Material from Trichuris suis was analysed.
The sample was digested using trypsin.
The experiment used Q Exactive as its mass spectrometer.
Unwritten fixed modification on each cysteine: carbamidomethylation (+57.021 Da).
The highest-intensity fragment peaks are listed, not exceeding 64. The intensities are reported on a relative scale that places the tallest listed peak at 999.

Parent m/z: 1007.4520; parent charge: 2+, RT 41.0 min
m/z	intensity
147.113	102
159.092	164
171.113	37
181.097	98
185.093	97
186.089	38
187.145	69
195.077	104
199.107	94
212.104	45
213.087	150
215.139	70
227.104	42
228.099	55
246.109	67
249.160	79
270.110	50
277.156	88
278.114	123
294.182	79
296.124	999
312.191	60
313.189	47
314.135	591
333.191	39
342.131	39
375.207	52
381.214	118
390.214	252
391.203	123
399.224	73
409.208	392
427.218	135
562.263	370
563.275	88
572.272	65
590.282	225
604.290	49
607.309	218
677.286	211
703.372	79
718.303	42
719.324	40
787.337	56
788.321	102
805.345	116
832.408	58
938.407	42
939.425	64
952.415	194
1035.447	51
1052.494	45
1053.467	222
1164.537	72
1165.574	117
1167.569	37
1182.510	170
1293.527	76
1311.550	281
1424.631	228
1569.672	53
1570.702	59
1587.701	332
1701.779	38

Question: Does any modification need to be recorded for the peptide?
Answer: No, nothing to report.

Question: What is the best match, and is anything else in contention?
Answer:
- DPTIYLEETFQDGDGWK | 99%

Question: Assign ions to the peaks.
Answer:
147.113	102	y1
159.092	164	W immonium
171.113	37	internal-PT-CO
181.097	98	internal-PT-H2O
185.093	97	a2
186.089	38	?
187.145	69	internal-TI-CO
195.077	104	b2-H2O
199.107	94	internal-PT
212.104	45	?
213.087	150	b2
215.139	70	internal-TI
227.104	42	?
228.099	55	?
246.109	67	?
249.160	79	internal-IY-CO
270.110	50	?
277.156	88	internal-IY
278.114	123	?
294.182	79	internal-PTI-H2O
296.124	999	b3-H2O
312.191	60	internal-PTI
313.189	47	?
314.135	591	b3
333.191	39	y2
342.131	39	?
375.207	52	?
381.214	118	?
390.214	252	y3
391.203	123	?
399.224	73	a4
409.208	392	b4-H2O
427.218	135	b4
562.263	370	y5
563.275	88	?
572.272	65	b5-H2O
590.282	225	b5
604.290	49	?
607.309	218	?
677.286	211	y6
703.372	79	b6
718.303	42	?
719.324	40	?
787.337	56	y7-H2O
788.321	102	y7-NH3
805.345	116	y7
832.408	58	b7
938.407	42	?
939.425	64	?
952.415	194	y8
1035.447	51	y9-H2O
1052.494	45	?
1053.467	222	y9
1164.537	72	?
1165.574	117	?
1167.569	37	?
1182.510	170	y10
1293.527	76	y11-H2O
1311.550	281	y11
1424.631	228	y12
1569.672	53	?
1570.702	59	?
1587.701	332	y13
1701.779	38	?

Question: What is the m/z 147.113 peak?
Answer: For m/z 147.113, the assignment is y1: the last residue (K), charge 1+.

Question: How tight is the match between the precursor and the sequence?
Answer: The deviation from the calculated m/z of 1007.4575 is -5.4 ppm.